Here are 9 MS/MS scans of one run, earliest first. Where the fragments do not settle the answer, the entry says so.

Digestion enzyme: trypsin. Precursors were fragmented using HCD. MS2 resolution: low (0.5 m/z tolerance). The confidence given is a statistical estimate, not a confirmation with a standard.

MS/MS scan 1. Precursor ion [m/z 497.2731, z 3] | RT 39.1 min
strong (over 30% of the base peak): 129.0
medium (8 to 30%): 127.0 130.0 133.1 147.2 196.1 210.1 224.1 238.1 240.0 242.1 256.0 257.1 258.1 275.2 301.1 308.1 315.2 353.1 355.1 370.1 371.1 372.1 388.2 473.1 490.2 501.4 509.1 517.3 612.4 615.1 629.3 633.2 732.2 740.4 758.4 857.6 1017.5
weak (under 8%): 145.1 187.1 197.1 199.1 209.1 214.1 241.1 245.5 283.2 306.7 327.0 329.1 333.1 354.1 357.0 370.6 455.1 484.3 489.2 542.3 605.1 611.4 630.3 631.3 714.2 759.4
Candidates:
1. [+57.0215]-DKATC[+57.0215]VEQILKK: favoured, 65%
2. something else: outside chance, 35%
What each peak is:
129.0 → y1-H2O
145.1 → a1
147.2 → y1
257.1 → y2-H2O
275.2 → y2
283.2 → b2-H2O
301.1 → b2
315.2 → y5^2
355.1 → b3-NH3
372.1 → b3
388.2 → y3
455.1 → b4-H2O
473.1 → b4
484.3 → y4-NH3
501.4 → y4
509.1 → y8^2
611.4 → y5-H2O
612.4 → y5-NH3
629.3 → y5
630.3 → y5 isotope
633.2 → b5
714.2 → b6-H2O
732.2 → b6
740.4 → y6-H2O
758.4 → y6
759.4 → y6 isotope
857.6 → y7
1017.5 → y8

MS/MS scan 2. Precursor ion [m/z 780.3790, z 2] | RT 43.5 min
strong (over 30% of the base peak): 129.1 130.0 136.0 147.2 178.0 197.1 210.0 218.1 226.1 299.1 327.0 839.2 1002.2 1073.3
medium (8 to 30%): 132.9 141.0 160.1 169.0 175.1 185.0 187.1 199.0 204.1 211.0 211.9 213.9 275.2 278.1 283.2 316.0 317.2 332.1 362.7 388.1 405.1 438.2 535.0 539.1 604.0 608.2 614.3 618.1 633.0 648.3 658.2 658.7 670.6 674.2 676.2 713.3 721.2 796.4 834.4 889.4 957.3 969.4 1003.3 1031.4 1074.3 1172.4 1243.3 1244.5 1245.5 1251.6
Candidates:
1. DN[-17.0265]PQTHYYAVAVAK: uncertain, 45%
2. DNPQ[-17.0265]THYYAVAVAK: outside chance, 30%
3. something else: outside chance, 25%
Localization is not certain.
What each peak is (first sequence):
129.1 → y1-H2O
136.0 → imm. Y
147.2 → y1
185.0 → a2
218.1 → y2
299.1 → y3-H2O
388.1 → y4
438.2 → b4
539.1 → b5
658.2 → b6-H2O
674.2 → y12^2
676.2 → b6
721.2 → y7
839.2 → b7
1002.2 → b8
1003.3 → b8 isotope
1073.3 → b9
1074.3 → b9 isotope
1172.4 → b10
1243.3 → b11
1244.5 → b11 isotope

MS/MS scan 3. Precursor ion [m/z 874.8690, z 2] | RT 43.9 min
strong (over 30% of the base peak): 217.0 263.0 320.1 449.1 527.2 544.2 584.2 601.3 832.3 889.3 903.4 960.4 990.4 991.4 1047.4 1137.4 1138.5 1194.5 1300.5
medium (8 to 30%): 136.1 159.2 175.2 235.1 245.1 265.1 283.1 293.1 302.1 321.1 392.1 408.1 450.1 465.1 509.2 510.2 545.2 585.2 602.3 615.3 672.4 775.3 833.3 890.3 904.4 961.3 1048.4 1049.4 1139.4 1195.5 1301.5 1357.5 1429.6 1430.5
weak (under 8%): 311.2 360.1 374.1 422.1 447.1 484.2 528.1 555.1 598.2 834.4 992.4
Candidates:
1. [+57.0215]-FDEYFSAGC[+57.0215]APGSQR: outside chance, 35%
2. FD[+57.0215]EYFSAGC[+57.0215]APGSQR: outside chance, 25%
3. FDE[+57.0215]YFSAGC[+57.0215]APGSQR: outside chance, 5%
4. something else: outside chance, 35%
Localization is not certain.
What each peak is (first sequence):
136.1 → imm. Y
175.2 → y1
302.1 → b2-H2O
320.1 → b2
447.1 → y4
449.1 → b3
450.1 → b3 isotope
527.2 → y5-NH3
528.1 → y5-NH3 isotope
544.2 → y5
545.2 → y5 isotope
598.2 → y6-NH3
615.3 → y6
775.3 → y7
832.3 → y8
833.3 → y8 isotope
903.4 → y9
904.4 → y9 isotope
990.4 → y10
991.4 → y10 isotope
1137.4 → y11
1138.5 → y11 isotope
1300.5 → y12
1301.5 → y12 isotope
1429.6 → y13
1430.5 → y13 isotope

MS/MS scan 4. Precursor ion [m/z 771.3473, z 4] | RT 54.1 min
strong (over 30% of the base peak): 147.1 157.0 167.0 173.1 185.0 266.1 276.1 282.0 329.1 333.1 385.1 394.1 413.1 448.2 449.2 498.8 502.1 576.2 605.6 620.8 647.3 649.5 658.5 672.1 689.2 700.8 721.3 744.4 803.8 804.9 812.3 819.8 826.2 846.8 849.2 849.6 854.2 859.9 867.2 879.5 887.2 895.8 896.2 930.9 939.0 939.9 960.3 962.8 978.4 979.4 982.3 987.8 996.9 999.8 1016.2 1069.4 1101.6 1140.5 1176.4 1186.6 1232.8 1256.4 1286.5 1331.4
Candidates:
1. LALDVAHIH[+57.0215]EEC[+57.0215]C[+57.0215]QGNSLEC[+57.0215]LQDGEK: outside chance, 25%
2. LALDVAH[+57.0215]IHEEC[+57.0215]C[+57.0215]QGNSLEC[+57.0215]LQDGEK: outside chance, 25%
3. LALDVAHIHEE[+57.0215]C[+57.0215]C[+57.0215]QGNSLEC[+57.0215]LQDGEK: outside chance, 10%
4. LALDVAHIHE[+57.0215]EC[+57.0215]C[+57.0215]QGNSLEC[+57.0215]LQDGEK: outside chance, 10%
5. something else: outside chance, 30%
Localization is not certain.
What each peak is (first sequence):
147.1 → y1
157.0 → a2
167.0 → b2-H2O or y3^2
185.0 → b2
276.1 → y2
333.1 → y3
413.1 → b4
448.2 → y4
576.2 → y5
689.2 → y6
803.8 → b13^2
819.8 → y14^2
849.2 → y7
867.2 → b14^2
895.8 → b15^2
978.4 → y8
1286.5 → y21^2

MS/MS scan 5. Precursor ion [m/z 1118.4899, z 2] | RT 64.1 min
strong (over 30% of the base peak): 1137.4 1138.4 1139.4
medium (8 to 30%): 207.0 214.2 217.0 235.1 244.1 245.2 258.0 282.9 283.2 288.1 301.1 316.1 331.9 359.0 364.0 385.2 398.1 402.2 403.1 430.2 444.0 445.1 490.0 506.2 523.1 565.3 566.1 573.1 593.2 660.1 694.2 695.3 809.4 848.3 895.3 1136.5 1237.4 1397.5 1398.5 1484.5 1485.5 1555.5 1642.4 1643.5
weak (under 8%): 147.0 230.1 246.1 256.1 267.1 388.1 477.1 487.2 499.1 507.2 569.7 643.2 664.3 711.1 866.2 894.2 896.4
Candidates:
1. AAASFFSASC[+57.0215]VPC[+57.0215]ADQ[+0.9840]SSFPK: probable, 90%
Modifications: carbamidomethylation on C10, carbamidomethylation on C13 and deamidation on Q16 | Calculated mass: 2234.9613 Da | Explained intensity: 24%
What each peak is:
147.0 → y1
214.2 → b3
244.1 → y2
283.2 → b4-H2O
301.1 → b4
430.2 → b5-H2O
565.3 → y5
566.1 → y5 isotope
569.7 → y10^2
664.3 → b7-H2O
694.2 → y6
695.3 → y6 isotope
809.4 → y7
1137.4 → y10

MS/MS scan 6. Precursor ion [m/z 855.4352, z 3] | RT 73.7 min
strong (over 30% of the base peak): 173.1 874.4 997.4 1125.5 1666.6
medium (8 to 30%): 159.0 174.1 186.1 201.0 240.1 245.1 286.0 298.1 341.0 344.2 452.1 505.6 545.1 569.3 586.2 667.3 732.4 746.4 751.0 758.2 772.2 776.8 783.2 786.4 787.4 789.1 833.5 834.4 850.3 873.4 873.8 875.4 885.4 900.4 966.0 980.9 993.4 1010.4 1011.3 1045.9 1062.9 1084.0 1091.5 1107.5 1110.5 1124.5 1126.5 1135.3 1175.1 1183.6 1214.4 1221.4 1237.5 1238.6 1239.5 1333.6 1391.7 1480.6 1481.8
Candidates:
1. TVGGKEDVIWELLNHAQEH[+57.0215]FGK: uncertain, 60%
2. TVGGKEDVIWELLNHAQE[+57.0215]HFGK: outside chance, 5%
3. something else: outside chance, 35%
Localization is not certain.
What each peak is (first sequence):
159.0 → imm. W
173.1 → a2
186.1 → y2-H2O
201.0 → b2
240.1 → b3-H2O
344.2 → b7^2
545.1 → y4
751.0 → y18^3
786.4 → b8
787.4 → b8 isotope
833.5 → y13^2
873.4 → y7
993.4 → y8-NH3
997.4 → y16^2
1010.4 → y8
1107.5 → b19^2 or y9-NH3
1124.5 → y9
1125.5 → y18^2
1214.4 → b11
1237.5 → y10

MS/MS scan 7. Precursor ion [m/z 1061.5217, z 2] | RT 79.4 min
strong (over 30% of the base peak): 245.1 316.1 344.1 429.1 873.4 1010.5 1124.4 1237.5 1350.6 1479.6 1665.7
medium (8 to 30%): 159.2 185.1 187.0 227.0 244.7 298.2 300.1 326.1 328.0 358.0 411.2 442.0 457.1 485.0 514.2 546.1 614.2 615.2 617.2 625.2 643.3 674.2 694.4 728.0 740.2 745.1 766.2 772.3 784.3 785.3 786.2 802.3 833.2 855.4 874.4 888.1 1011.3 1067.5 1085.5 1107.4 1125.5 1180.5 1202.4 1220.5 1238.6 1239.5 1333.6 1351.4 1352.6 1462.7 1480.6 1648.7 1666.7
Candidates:
1. EDVIWELLNHAQEH[+57.0215]FGK: uncertain, 40%
2. EDVIWELLNHAQE[+57.0215]HFGK: outside chance, 35%
3. something else: outside chance, 25%
Localization is not certain.
What each peak is (first sequence):
159.2 → imm. W
187.0 → y2-NH3
227.0 → b2-H2O
245.1 → b2
316.1 → a3
326.1 → b3-H2O
344.1 → b3
429.1 → a4
457.1 → b4
615.2 → a5
625.2 → b5-H2O
643.3 → b5
674.2 → y5
740.2 → y12^2
772.3 → b6
784.3 → y6-H2O
785.3 → y6-NH3
786.2 → y6-NH3 isotope
802.3 → y6
855.4 → y7-H2O
873.4 → y7
874.4 → y7 isotope
1010.5 → y8
1011.3 → y8 isotope
1124.4 → y9
1125.5 → y9 isotope
1220.5 → y10-NH3
1237.5 → y10
1238.6 → y10 isotope
1333.6 → y11-NH3
1350.6 → y11
1351.4 → y11 isotope
1462.7 → y12-NH3
1479.6 → y12
1480.6 → y12 isotope
1648.7 → y13-NH3
1665.7 → y13
1666.7 → y13 isotope

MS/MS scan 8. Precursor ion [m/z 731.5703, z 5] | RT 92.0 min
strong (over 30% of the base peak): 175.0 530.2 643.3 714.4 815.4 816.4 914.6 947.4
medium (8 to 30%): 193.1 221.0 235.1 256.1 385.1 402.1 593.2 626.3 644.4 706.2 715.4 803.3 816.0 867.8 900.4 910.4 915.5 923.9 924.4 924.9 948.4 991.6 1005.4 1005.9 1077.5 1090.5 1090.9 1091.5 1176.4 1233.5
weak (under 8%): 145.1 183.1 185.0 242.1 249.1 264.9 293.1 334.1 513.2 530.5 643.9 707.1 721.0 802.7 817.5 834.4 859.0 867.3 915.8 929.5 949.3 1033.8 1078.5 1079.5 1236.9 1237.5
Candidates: no peptide assigned

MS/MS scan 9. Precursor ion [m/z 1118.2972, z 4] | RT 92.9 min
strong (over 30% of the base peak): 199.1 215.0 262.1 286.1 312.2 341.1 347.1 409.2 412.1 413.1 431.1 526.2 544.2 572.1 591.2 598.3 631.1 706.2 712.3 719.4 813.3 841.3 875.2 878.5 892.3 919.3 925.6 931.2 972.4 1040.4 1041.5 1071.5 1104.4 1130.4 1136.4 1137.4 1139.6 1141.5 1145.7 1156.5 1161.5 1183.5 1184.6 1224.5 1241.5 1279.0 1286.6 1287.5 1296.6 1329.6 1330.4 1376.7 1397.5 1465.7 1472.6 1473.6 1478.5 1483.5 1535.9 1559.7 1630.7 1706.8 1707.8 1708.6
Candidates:
1. DTLTISGKPEVTC[+57.0215]VVVDVGQDDPE[-18.0106]VQFSWFVDNVEVHTAR: outside chance, 30%
2. DTLTISGKPEVTC[+57.0215]VVVDVGQD[-18.0106]DPEVQFSWFVDNVEVHTAR: outside chance, 20%
3. DTLTISGKPEVTC[+57.0215]VVVDVGQDD[-18.0106]PEVQFSWFVDNVEVHTAR: outside chance, 20%
4. something else: outside chance, 30%
Localization is not certain.
What each peak is (first sequence):
347.1 → y3
413.1 → b4-H2O
431.1 → b4
526.2 → b5-H2O
544.2 → b5
712.3 → y6
1040.4 → y9
1041.5 → y9 isotope
1139.6 → y10
1141.5 → b11
1224.5 → b12-H2O
1279.0 → y22^2
1286.6 → y11
1287.5 → y11 isotope
1472.6 → y12
1473.6 → y12 isotope
1559.7 → y13
1706.8 → y14
1707.8 → y14 isotope